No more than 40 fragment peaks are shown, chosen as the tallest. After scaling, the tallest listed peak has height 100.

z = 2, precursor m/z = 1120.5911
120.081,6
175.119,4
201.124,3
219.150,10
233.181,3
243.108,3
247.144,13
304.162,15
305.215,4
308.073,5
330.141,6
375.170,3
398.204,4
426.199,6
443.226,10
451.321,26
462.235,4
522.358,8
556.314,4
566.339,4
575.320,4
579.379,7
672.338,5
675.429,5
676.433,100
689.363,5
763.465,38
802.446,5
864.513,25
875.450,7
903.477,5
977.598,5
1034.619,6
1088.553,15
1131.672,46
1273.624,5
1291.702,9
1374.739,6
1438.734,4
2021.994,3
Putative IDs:
1. FVLSGANIM[+15.9949]C[+57.0215]PGLTSPGAK[+304.2071] (confidence 99%)
Elemental formula: C92[13C]7H163N23[15N]2O29S2
Calculated mass: 2239.1666 Da
Error: +0.5 ppm
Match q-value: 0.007
Neutral mass: 2239.168 Da
Order taken from the database: F1-V2, L3-A6
What each peak is:
- 451.321: y1+
- 522.358: y2+
- 579.379: y3+
- 676.433: y4+
- 763.465: y5+
- 864.513: y6+
- 977.598: y7+
- 1034.619: y8+
- 1131.672: y9+
- 566.339: y9++
- 1291.702: y10+
- 1438.734: y11+
- 247.144: b2+
- 575.320: b6+
- 689.363: b7+
- 802.446: b8+
- 1374.739: y11-CH4SO+
- 672.338: b7-NH3+
- 219.150: a2+
- 201.124: int LS
- 243.108: int GAN
- 308.073: int M[+15.9949]C[+57.0215]
- 330.141: int SGAN
- 375.170: int NIM[+15.9949]
- 120.081: Imm-F
- 305.215: whole tag

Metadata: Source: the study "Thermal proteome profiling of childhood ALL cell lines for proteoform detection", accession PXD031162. The sample was prepared from Homo sapiens. The protease here was trypsin. Instrument = Q Exactive HF; fragmentation = HCD.